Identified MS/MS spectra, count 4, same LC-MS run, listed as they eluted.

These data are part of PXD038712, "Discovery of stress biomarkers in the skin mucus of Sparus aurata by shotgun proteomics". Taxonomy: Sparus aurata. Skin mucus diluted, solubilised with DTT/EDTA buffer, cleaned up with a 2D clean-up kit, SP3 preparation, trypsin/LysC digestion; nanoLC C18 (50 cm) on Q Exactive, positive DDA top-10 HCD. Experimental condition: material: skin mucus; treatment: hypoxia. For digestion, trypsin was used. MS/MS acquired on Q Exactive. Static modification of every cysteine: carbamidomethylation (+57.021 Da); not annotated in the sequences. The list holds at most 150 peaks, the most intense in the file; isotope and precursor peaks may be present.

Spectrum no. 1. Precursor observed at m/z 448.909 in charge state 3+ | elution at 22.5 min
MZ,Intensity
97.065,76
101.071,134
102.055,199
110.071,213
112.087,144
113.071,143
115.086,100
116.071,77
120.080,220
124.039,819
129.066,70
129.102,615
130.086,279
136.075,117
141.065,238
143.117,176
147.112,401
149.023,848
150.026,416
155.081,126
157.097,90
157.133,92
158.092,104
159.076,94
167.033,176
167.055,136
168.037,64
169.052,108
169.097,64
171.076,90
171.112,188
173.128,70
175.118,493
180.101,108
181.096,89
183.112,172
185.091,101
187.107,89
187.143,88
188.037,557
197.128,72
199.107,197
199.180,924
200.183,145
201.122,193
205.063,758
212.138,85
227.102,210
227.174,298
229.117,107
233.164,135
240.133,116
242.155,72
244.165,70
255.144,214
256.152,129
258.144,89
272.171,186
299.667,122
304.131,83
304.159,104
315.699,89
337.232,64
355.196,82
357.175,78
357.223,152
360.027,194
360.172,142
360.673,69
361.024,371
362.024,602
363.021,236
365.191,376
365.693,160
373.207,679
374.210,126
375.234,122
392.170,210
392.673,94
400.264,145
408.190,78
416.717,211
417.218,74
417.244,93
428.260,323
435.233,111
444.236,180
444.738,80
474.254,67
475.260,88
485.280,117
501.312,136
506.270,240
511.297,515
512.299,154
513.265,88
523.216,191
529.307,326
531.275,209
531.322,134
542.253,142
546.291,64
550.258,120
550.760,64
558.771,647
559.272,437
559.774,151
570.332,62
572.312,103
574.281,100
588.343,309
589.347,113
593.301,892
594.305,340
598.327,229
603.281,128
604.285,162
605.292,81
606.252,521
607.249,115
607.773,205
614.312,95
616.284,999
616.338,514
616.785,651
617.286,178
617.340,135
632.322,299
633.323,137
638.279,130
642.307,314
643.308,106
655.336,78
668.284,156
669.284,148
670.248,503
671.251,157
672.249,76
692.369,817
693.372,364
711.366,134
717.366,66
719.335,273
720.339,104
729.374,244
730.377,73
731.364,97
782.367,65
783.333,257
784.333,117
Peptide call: RLSATSPTGTPEK (confidence 99%)
Modifications: none
Formula: C56H97N17O21
Backbone bonds with an ion: 9 of 12
Annotated peaks: 373.207 [y3], 129.102 [y1-H2O], 511.297 [b5-H2O], 616.338 [b6], 147.112 [y1], 365.191 [y7²⁺], 529.307 [b5], 428.260 [b4], 588.343 [a6], 632.322 [y6], 130.086 [y1-NH3], 729.374 [y7], 598.327 [b6-H2O], 531.275 [y5], 102.055 [Imm-E], 365.693 [y7²⁺+i], 512.299 [b5-H2O+i], 357.223 [b3], 400.264 [a4], 112.087 [Imm-R-NH3], 633.323 [y6+i], 501.312 [a5], 617.340 [b6+i], 711.366 [y7-H2O], 256.152 [b5-H2O²⁺], 299.667 [b6-H2O²⁺], 589.347 [a6+i], 229.117 [y4-NH3²⁺], 614.312 [y6-H2O], 258.144 [y2-H2O], 187.107 [y3²⁺], 513.265 [y5-H2O], 355.196 [y3-H2O], 357.175 [ATSP internal], 730.377 [y7+i], 474.254 [y4]
Likely interfering peptide: ILM(+15.99)DNM(+15.99)K/2 at m/z 448.71, with 227.174 [b2], 374.210 [b3], 408.190 [y3], 523.216 [y4], 603.281 [b5], 670.248 [y5], 783.333 [y6]

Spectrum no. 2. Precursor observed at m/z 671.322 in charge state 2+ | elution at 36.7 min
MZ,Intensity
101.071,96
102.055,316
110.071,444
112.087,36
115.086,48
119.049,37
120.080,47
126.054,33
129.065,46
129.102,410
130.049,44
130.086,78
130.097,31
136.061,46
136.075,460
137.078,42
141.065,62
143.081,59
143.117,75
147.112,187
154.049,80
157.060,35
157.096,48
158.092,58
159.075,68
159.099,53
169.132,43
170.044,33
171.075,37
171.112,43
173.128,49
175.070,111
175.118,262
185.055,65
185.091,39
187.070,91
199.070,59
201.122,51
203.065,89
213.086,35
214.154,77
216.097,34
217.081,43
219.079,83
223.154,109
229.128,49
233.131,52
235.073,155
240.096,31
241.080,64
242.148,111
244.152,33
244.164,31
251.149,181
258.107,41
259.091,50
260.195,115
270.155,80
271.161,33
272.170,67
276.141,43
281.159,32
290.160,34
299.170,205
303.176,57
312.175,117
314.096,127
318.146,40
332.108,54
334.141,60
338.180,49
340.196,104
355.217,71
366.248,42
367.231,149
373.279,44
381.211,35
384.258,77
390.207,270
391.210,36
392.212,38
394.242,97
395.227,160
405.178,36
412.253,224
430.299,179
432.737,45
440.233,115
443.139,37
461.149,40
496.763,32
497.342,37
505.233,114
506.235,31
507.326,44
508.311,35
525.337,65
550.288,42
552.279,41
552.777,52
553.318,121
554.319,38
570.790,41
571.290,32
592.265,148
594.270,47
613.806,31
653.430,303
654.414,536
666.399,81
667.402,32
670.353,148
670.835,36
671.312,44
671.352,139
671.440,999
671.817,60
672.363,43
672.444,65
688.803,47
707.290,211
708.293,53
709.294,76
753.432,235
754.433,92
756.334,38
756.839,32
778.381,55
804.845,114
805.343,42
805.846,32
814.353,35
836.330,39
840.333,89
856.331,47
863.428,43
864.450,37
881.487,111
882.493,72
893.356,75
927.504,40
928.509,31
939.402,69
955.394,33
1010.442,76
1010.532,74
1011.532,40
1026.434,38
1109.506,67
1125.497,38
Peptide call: DSEEQSLLQHR (confidence 99%)
Modifications: none
Formula: C54H88N18O22
Backbone bonds with an ion: 10 of 10
Annotated peaks: 110.071 [Imm-H], 102.055 [Imm-E], 175.118 [y1], 753.432 [y6], 314.096 [b3-H2O], 553.318 [y4], 312.175 [y2], 440.233 [y3], 881.487 [y7], 175.070 [a2], 101.071 [Imm-Q], 754.433 [y6+i], 203.065 [b2], 666.399 [y5], 1010.532 [y8], 882.493 [y7+i], 185.055 [b2-H2O], 158.092 [y1-NH3], 332.108 [b3], 432.737 [y7-NH3²⁺], 1011.532 [y8+i], 461.149 [b4], 554.319 [y4+i], 443.139 [b4-H2O], 112.087 [Imm-R-NH3], 667.402 [y5+i], 496.763 [y8-H2O²⁺], 613.806 [y10²⁺]
Likely interfering peptide: SM(+15.99)VAVMDSDSTGK/2 at m/z 672.29, with 147.112 [y1], 235.073 [b2], 334.141 [b3], 392.212 [y4], 405.178 [b4], 594.270 [y6], 709.294 [y7], 840.333 [y8], 939.402 [y9], 1010.442 [y10], 1109.506 [y11]

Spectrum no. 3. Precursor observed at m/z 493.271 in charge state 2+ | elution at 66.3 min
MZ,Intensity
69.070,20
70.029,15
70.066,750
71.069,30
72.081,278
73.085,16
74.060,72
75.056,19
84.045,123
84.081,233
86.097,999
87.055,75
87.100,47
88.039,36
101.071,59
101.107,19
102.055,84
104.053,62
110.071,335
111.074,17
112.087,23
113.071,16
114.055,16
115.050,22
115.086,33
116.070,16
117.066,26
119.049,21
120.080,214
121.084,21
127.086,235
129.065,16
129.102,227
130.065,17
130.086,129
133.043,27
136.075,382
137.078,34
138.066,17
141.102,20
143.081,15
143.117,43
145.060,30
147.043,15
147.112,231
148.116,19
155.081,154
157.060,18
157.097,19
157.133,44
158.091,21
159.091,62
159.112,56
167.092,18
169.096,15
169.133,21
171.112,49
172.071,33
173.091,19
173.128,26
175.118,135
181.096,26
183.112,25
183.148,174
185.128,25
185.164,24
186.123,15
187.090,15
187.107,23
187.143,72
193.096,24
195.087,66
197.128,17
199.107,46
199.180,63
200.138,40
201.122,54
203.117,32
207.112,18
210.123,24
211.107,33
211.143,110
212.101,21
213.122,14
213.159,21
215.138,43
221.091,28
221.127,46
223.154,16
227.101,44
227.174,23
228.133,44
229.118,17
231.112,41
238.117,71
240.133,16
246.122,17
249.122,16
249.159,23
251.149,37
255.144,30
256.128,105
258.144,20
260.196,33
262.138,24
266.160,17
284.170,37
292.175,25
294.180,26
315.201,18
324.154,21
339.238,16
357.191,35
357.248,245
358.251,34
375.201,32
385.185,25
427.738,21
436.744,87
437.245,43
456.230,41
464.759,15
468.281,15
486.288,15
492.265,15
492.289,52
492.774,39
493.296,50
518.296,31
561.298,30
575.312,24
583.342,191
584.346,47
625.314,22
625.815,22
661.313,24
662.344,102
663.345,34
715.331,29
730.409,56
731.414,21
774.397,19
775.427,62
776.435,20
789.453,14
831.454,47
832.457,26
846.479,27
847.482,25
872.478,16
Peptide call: GPTFPEPLK (confidence 99%)
Modifications: none
Formula: C47H72N10O13
Backbone bonds with an ion: 8 of 8
Annotated peaks: 86.097 [Imm-L/I], 70.066 [Imm-P], 357.248 [y3], 127.086 [a2], 84.081 [Imm-K-NH3], 147.112 [y1], 129.102 [y1-H2O], 120.080 [Imm-F], 583.342 [y5], 183.148 [PL-CO internal], 155.081 [b2], 130.086 [y1-NH3], 84.045 [Imm-E-H2O], 211.143 [PL internal], 256.128 [b3], 102.055 [Imm-E], 74.060 [Imm-T], 238.117 [b3-H2O], 730.409 [y6], 171.112 [PT-CO internal], 87.100 [Imm-L/I+i], 584.346 [y5+i], 831.454 [y7], 199.107 [PT internal], 221.127 [TF-CO internal], 228.133 [a3], 227.101 [PE internal], 231.112 [TF-H2O internal], 357.191 [y6-NH3²⁺], 358.251 [y3+i], 260.196 [y2], 71.069 [Imm-P+i], 181.096 [PT-H2O internal], 832.457 [y7+i], 385.185 [b4-H2O], 292.175 [y5²⁺], 121.084 [Imm-F+i], 731.414 [y6+i], 324.154 [PEP internal], 148.116 [y1+i], 101.107 [Imm-K], 249.122 [TF internal], 339.238 [y3-H2O], 468.281 [y4-H2O], 464.759 [y8²⁺], 486.288 [y4]

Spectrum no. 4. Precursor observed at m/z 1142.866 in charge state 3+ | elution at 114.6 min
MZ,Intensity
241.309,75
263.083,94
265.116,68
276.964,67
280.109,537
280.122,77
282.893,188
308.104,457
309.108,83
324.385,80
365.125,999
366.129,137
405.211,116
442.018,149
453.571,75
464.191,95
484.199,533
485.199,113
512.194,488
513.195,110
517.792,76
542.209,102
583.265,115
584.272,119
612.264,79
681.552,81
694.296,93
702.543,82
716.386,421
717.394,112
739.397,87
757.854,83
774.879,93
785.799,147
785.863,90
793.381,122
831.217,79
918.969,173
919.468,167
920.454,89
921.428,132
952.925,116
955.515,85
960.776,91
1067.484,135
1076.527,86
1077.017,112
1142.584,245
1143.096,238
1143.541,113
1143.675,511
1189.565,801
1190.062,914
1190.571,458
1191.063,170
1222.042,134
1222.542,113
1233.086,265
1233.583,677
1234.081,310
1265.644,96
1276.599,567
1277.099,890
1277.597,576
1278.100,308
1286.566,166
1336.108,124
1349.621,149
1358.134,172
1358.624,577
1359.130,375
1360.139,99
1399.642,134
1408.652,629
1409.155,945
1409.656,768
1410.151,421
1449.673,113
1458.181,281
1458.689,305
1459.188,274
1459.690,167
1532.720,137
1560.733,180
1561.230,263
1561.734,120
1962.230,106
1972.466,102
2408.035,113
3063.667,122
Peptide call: CFGFVTYSSPEEADAAMAARPHTVDGNAVEVK (confidence 90%)
Modifications: only the fixed ones
Formula: C148H224N40O50S2
Backbone bonds with an ion: 12 of 31
Annotated peaks: 365.125 [b3], 1409.155 [y27²⁺+i], 1190.062 [y23²⁺+i], 1277.099 [y25²⁺+i], 1189.565 [y23²⁺], 1409.656 [y27²⁺+2i], 1233.583 [y24²⁺+i], 1408.652 [y27²⁺], 1277.597 [y25²⁺+2i], 1276.599 [y25²⁺], 280.109 [a2], 484.199 [a4], 512.194 [b4], 1190.571 [y23²⁺+2i], 308.104 [b2], 716.386 [y7], 1410.151 [y27²⁺+3i], 1234.081 [y24²⁺+2i], 1278.100 [y25²⁺+3i], 1458.689 [y28²⁺+i], 1458.181 [y28²⁺], 1459.188 [y28²⁺+2i], 1233.086 [y24²⁺], 918.969 [y18²⁺], 1358.134 [y26²⁺], 1191.063 [y23²⁺+3i], 919.468 [y18²⁺+i], 1459.690 [y28²⁺+3i], 1349.621 [y26-NH3²⁺], 366.129 [b3+i], 1399.642 [y27-H2O²⁺], 405.211 [GFVT internal], 1449.673 [y28-NH3²⁺], 485.199 [a4+i], 717.394 [y7+i], 513.195 [b4+i], 542.209 [PEEAD internal], 1265.644 [y12], 694.296 [b6-H2O], 1076.527 [y21²⁺], 309.108 [b2+i], 265.116 [TY internal]